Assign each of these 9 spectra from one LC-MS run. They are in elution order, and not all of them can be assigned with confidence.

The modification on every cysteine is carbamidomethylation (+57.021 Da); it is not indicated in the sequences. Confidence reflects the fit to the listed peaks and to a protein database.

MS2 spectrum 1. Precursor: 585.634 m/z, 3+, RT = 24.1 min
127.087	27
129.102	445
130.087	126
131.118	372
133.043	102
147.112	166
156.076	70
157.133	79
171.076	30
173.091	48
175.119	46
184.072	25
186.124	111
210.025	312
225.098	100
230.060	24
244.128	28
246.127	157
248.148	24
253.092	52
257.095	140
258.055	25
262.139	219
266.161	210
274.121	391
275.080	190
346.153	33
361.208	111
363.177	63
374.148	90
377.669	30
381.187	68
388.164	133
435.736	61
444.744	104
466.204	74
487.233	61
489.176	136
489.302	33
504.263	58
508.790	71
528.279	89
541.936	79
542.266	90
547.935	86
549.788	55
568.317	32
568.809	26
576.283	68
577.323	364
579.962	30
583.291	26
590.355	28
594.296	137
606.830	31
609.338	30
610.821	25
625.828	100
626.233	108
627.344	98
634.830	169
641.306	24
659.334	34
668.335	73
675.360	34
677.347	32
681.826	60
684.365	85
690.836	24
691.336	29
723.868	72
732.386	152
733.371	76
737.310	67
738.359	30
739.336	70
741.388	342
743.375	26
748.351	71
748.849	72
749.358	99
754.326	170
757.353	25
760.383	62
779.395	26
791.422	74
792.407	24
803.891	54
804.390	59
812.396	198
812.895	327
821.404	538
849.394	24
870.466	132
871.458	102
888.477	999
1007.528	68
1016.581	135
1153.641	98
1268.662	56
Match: ICNVN(+0.98)HKPSNTKVDK (confidence 0.99)
Bond coverage: 13 of 14
Interpreted peaks:
y8+	888.48
y14++	821.40
y1-H2O+	129.10
b2+	274.12
y10++	577.32
y13++	741.39
y14-NH3++	812.90
y2+	262.14
int. HK	266.16
y14-H2O++	812.40
int. CN	275.08
y11++	634.83
y1+	147.11
a2+	246.13
y13-H2O++	732.39
int. CNVN(+0.98)	489.18
y9+	1016.58
b3+	388.16
y8-H2O+	870.47
y1-NH3+	130.09
y3+	361.21
y8++	444.74
y8-NH3+	871.46
immonium C(cam)	133.04
int. N(+0.98)H-CO	225.10
y11-H2O++	625.83
int. PSNTKV	627.34
y10+	1153.64
int. CNV	374.15
int. PSNTK	528.28
y14+++	547.94
y12++	684.37
int. NVN(+0.98)H	466.20
y7+	791.42
y9++	508.79
int. N(+0.98)HK	381.19
b4+	487.23
y8-H2O++	435.74
y11+	1268.66
int. N(+0.98)H	253.09
y12-H2O++	675.36
y4+	489.30
y10-H2O++	568.32
p-NH3+++	579.96
y5+	590.36
y2-H2O+	244.13
y10-NH3++	568.81
b7-H2O+	849.39

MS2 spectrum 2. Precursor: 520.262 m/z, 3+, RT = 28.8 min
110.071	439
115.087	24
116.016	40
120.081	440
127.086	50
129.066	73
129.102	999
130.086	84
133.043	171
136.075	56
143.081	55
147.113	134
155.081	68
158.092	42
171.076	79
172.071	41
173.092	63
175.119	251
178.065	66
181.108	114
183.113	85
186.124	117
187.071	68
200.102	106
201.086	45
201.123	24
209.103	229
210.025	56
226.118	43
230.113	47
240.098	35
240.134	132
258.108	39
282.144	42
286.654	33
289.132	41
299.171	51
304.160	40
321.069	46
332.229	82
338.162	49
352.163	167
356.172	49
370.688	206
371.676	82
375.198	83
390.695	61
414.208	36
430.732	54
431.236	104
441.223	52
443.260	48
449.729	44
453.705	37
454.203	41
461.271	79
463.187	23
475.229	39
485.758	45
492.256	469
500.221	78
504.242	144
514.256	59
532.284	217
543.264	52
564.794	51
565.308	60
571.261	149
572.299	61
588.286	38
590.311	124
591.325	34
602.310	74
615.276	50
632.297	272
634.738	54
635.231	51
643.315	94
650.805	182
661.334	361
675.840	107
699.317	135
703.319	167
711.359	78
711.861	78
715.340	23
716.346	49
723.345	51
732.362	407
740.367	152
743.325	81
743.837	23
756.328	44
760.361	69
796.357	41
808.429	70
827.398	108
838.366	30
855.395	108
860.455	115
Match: HAFSGAQKAETAANR (confidence 0.99)
Bond coverage: 11 of 14
Interpreted peaks:
immonium F	120.08
immonium H	110.07
y7+	732.36
y1+	175.12
b2+	209.10
y5+	532.28
b6+	571.26
b7+	699.32
y8+	860.46
a2+	181.11
y13++	675.84
y4+	431.24
y6-H2O+	643.32
y14++ M+1	711.86
b5+	500.22
y14++	711.36
y12++	602.31
b10++	514.26
y8++	430.73
a6+	543.26
b3+	356.17
b3-H2O+	338.16
y9-H2O++	485.76
b9++	449.73
y1-NH3+	158.09
b8++	414.21
y7-NH3+	715.34

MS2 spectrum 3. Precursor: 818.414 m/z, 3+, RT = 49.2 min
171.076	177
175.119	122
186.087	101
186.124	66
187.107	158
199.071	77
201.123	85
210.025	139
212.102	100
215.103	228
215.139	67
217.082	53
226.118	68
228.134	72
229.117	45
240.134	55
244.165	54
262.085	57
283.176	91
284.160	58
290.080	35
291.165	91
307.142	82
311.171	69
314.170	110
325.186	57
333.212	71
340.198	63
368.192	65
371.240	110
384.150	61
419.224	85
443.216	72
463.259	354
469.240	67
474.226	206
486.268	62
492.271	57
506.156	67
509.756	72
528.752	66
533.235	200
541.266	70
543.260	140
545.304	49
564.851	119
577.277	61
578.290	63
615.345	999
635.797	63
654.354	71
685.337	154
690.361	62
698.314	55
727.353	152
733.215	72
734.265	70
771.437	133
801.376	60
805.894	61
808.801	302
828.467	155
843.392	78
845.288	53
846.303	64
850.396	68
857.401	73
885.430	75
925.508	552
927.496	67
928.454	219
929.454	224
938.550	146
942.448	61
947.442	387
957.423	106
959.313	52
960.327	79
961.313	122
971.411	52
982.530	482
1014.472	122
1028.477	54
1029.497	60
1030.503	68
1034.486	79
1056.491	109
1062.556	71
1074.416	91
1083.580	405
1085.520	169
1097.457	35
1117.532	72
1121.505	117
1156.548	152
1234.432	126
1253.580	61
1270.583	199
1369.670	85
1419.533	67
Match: DVVEGEKGAEAANVTGPGGVPVQGSK picked at isotope +1 (confidence 0.90)
Bond coverage: 16 of 25 | Species: Homo sapiens
Interpreted peaks:
y6+	615.35
y10+	925.51
y11+	982.53
y12+	1083.58
y10++	463.26
b2+	215.10
b13+	1270.58
b11+	1085.52
a2+	187.11
y9+	828.47
b14++	685.34
b12+	1156.55
b15-NH3++	727.35
b11++	543.26
y8+	771.44
b10+	1014.47
b3+	314.17
int. AN	186.09
int. GPG	212.10
y3+	291.17
y4+	419.22
int. VT	201.12
b14+	1369.67
b9+	885.43
b4+	443.22
int. VQ	228.13
int. PGGV	311.17
int. PVQGS	469.24
int. KG	186.12
b13++	635.80
b13-NH3+	1253.58
int. PVQ	325.19
int. VE	229.12

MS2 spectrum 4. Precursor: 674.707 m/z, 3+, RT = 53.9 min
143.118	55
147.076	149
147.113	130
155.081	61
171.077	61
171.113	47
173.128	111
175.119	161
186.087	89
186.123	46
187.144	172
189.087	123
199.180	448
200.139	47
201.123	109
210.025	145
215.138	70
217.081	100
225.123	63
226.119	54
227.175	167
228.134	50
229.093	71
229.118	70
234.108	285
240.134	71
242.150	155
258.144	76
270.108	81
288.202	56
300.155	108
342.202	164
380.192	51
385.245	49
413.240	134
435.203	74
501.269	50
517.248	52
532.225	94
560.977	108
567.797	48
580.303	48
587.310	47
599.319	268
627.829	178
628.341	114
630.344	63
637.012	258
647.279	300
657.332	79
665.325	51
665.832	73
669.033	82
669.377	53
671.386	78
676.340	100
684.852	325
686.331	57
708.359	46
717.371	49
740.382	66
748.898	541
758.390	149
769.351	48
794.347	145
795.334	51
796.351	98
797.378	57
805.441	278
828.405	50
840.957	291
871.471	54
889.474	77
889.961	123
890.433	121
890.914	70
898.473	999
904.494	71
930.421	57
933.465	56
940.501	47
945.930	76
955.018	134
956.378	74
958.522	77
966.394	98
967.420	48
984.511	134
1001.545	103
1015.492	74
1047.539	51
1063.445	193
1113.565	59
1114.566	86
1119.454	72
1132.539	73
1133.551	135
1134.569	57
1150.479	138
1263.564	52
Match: LLDALKNNRPSEGPLQTR (confidence 0.99)
Bond coverage: 10 of 17 | Species: Homo sapiens
Interpreted peaks:
y16++	898.47
y13++	748.90
a2+	199.18
y12++	684.85
y15++	840.96
y14++	805.44
y16+++	599.32
y17+++	637.01
y11++	627.83
b2+	227.18
b3+	342.20
y1+	175.12
y17++	955.02
y9+	984.51
b4+	413.24
y16-NH3++	889.96
y15+++	560.98
int. LDA	300.16
y12-NH3++	676.34
p-NH3+++	669.03
y6+	671.39
y16-H2O++	889.47
y13-NH3++	740.38
a4+	385.25
Probable second peptide in the scan: IQLEHHISPGDFPDCQK [z=3] - y1+ 147.11, b2+ 242.15, y3+ 435.20, y5+ 647.28, b6+ 758.39, y6+ 794.35, y8+ 966.39, y9+ 1063.45, y10+ 1150.48, y11+ 1263.56

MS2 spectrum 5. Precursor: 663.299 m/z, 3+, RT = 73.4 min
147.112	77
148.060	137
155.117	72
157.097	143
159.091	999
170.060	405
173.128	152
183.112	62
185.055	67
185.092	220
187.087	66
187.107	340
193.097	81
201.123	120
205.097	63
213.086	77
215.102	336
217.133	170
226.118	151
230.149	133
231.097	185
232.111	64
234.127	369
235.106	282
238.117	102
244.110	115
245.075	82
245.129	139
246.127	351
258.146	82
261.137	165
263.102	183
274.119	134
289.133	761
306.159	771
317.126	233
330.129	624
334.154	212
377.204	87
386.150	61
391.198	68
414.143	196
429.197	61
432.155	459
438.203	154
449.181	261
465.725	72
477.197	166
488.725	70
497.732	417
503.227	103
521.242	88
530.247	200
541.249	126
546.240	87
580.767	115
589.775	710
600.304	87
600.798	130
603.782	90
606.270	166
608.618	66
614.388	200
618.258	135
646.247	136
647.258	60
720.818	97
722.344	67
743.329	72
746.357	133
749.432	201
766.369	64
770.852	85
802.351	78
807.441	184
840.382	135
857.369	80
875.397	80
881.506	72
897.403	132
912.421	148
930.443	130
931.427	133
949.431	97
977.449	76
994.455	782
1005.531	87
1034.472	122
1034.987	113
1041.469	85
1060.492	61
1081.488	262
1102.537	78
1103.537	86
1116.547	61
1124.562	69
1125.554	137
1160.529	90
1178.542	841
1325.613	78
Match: WFDVDFPSPGPHGGDKET (confidence 0.99)
Bond coverage: 12 of 17 | Species: Homo sapiens
Interpreted peaks:
immonium W	159.09
y12+	1178.54
y10+	994.46
a2+	306.16
y12++	589.78
int. DVD	330.13
y10++	497.73
y11+	1081.49
b3+	449.18
b2+	334.15
y2-H2O+	231.10
y6+	606.27
int. FDVD	477.20
y8+	840.38
y9+	897.40
y11++	541.25
y12-H2O++	580.77
y14++	720.82
y12-H2O+	1160.53
y3+	377.20
y13+	1325.61
y7+	743.33
y10-H2O++	488.73

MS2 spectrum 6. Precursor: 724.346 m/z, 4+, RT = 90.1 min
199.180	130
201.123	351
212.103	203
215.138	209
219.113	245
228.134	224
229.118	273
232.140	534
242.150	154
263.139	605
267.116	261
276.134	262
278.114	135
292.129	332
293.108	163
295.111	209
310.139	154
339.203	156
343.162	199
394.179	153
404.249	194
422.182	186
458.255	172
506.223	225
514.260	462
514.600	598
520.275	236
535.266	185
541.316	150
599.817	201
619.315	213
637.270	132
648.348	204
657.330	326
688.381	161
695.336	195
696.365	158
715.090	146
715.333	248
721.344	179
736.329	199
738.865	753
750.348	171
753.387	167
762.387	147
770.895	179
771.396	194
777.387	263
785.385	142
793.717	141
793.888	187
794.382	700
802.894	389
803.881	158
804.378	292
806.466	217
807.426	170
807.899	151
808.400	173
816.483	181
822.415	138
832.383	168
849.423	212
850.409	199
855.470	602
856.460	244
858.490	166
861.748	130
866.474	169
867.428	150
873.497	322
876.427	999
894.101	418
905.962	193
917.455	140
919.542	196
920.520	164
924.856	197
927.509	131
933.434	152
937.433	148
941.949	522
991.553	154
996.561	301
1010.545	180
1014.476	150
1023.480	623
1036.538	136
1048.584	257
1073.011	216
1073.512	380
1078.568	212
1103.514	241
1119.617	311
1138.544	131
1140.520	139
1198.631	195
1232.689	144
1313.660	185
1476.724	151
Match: IDLNYMVYMFQYDSTHGKFHGTVK (confidence 0.99)
Bond coverage: 16 of 23 | Species: Homo sapiens
Interpreted peaks:
y15++	876.43
y13++	738.87
y14-NH3++	794.38
y17++	1023.48
y8-H2O+	855.47
y16++	941.95
y14++	802.89
y18++ M+1	1073.51
a2+	201.12
y12++	657.33
y8+	873.50
b2+	229.12
y8-NH3+	856.46
int. DLNY	506.22
y18++	1073.01
b5+	619.32
b7+	849.42
y11++	599.82
int. DLN	343.16
b18+++	736.33
y11+	1198.63
y4+	404.25
y14-H2O++	793.89
y12+	1313.66
y7+	816.48
y9+	1010.55
b6+	750.35
b7-NH3+	832.38
y6+	688.38
int. YMV	394.18
y16-NH3++	933.43
y13+	1476.72
y5+	541.32
y15-H2O++	867.43
y17-H2O++	1014.48
y19++	1138.54

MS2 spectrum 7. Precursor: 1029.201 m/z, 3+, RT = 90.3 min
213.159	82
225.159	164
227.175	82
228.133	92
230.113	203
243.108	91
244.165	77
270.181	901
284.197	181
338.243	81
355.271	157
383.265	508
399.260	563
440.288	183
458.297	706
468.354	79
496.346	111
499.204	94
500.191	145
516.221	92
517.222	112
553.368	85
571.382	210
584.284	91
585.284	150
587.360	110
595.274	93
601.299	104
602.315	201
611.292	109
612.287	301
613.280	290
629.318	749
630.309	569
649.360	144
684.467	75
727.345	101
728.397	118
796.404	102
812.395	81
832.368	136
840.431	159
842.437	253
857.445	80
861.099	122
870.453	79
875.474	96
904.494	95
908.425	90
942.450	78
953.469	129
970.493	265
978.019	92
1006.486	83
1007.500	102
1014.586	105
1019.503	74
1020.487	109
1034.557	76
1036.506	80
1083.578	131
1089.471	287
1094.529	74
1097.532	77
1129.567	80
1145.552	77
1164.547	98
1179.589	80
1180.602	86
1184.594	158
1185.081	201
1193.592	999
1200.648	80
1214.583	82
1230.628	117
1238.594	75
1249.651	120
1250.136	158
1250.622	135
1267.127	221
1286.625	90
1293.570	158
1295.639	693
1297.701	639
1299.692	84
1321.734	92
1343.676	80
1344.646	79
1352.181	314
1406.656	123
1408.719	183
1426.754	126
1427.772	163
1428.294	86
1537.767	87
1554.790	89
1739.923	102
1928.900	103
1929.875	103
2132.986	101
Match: GLVILGFPCNQFGKQEPGENSEILPTLK (confidence 0.99)
Bond coverage: 14 of 27 | Species: Homo sapiens
Interpreted peaks:
y21++	1193.59
b3+	270.18
y4+	458.30
y23++	1295.64
y12+	1297.70
b4+	383.27
y24++	1352.18
y22++	1267.13
y5+	571.38
y21-NH3++	1185.08
y4-H2O+	440.29
y25++	1408.72
int. ILG	284.20
y21-H2O++	1184.59
a4+	355.27
int. PCNQ	500.19
y12++	649.36
y13+	1426.75
b5+	496.35
y9+	1014.59
y16+	1739.92
int. NQ	243.11
y23-H2O++	1286.63
y14+	1554.79
y14-NH3+	1537.77
b6+	553.37
int. IL	227.18
int. LV	213.16
y24-NH3++	1343.68
b19++	1036.51
y11+	1200.65
a5+	468.35
y16++	870.45
y6+	684.47

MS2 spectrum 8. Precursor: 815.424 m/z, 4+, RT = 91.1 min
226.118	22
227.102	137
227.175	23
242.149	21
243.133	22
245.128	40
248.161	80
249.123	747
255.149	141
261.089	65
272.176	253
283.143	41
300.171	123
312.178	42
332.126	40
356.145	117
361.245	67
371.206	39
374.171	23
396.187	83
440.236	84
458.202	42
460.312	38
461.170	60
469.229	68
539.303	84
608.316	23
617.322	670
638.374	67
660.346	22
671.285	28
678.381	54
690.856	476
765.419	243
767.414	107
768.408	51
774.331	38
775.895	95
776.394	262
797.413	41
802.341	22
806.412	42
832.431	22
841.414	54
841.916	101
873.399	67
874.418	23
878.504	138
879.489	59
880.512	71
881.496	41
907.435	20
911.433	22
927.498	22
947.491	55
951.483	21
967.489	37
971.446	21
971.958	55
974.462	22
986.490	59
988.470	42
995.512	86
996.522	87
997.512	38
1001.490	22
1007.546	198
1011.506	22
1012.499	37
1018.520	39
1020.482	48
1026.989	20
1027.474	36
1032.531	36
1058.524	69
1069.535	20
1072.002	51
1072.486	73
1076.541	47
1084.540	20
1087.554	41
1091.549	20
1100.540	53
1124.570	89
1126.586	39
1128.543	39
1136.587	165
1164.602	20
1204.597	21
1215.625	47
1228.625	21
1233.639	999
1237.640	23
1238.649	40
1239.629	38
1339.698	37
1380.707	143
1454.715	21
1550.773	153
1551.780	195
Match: GGKPKVQ(+0.98)VEYKGETKTFFPEEISSMVLTK (confidence 0.80); alternatively GGKPKVQVEYKGETKTFFPEEISSMVLTK picked at isotope +1 (confidence 0.10)
The extra dalton could be deamidation or an isotope peak.
Species: Homo sapiens
Interpreted peaks for the leading candidate:
y11+	1233.64
y11++	617.32
y12++	690.86
y7+	765.42
y9+	1007.55
y10+	1136.59
y12+	1380.71
y8+	878.50
int. PEE	356.15
y2+	248.16
int. PEEI	469.23
y3+	361.25
y6+	678.38
y11-H2O+	1215.63
b22-H2O++	1238.65
b20++	1126.59
y4+	460.31
int. FPE	374.17
y11-H2O++	608.32
b3-NH3+	226.12

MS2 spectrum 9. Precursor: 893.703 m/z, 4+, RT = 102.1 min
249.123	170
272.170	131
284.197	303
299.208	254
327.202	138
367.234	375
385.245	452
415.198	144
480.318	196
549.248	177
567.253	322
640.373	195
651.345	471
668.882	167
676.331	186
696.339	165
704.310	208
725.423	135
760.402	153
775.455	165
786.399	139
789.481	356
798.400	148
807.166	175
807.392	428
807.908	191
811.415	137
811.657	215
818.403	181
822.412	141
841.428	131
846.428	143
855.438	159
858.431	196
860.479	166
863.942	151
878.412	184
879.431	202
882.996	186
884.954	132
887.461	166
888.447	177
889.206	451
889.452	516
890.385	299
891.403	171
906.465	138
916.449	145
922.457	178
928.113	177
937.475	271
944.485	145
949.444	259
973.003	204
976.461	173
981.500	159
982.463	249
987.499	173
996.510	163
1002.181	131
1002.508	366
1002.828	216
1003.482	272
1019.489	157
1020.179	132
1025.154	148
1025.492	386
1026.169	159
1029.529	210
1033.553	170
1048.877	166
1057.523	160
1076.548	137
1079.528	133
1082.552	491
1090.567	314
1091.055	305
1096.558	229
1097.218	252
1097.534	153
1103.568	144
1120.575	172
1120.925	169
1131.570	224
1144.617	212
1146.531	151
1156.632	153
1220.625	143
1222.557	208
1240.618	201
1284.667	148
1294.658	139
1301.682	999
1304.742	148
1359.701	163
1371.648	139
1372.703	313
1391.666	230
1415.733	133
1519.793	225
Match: GILTLKYPIEHGIITNWDDMEKIWHHTFY picked at isotope +1 (confidence 0.60); alternatively GILTLKYPIEHGIITN(+0.98)WDDMEKIWHHTFY (confidence 0.30)
The extra dalton could be deamidation or an isotope peak.
Interpreted peaks for the leading candidate:
p-NH3++++ M+1	889.45
b4+	385.25
p-NH3++++	889.21
y24+++ M+1	1025.49
b4-H2O+	367.23
b25+++ M+1	1002.51
b7+	789.48
y4+	567.25
b19++	1090.57
b3+	284.20
y6+	890.39
y7+	1003.48
y23+++	982.46
y10+	1391.67
y26+++	1096.56
y8+	1131.57
y5+	704.31
b5-H2O+	480.32
y22+++	928.11
y4-H2O+	549.25
y10++	696.34
y24+++	1025.15
b12-H2O+	1304.74
b22++	1284.67
b21++	1220.63
b25+++	1002.18

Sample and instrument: The sample analysed here came from Homo sapiens. Recorded for this sample: material: lung tissue; clinical group: adjacent non-malignant lung tissue; method: nanoLC-MS/MS, Q Exactive Plus, data-dependent, label-free. Frag. method: HCD.